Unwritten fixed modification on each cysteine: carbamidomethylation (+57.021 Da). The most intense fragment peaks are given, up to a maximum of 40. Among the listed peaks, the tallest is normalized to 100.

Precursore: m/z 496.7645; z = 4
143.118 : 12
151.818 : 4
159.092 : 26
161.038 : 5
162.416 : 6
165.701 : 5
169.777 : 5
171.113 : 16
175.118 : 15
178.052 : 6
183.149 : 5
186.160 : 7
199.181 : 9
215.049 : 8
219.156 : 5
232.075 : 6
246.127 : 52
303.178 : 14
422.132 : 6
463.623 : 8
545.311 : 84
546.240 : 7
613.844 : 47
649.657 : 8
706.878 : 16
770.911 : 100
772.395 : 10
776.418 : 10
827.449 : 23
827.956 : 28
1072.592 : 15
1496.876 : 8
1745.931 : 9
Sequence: VACIGAWHPSRVAFSVAR
Estimated probability: 90%
Chemical formula: C89H138N28O22S | Mass error: +1.4 ppm | Bonds covered: 7 of 17 | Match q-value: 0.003 | Measured neutral mass: 1983.029 Da
Labelled peaks:
143.118 → a2
159.092 → immonium W
171.113 → b2
175.118 → y1
232.075 → internal AC
545.311 → y10++
613.844 → y11++
706.878 → y12++
770.911 → y14++
827.449 → y15++
827.956 → y15++ isotope
1072.592 → y10-NH3

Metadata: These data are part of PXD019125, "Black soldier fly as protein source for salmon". Sample source (organism): Salmo salar. Sample conditions: material: skin mucus; time: 7 weeks of feeding. Enzymatic digestion was performed using trypsin. Mass spectrometer Q Exactive, fragmentation HCD.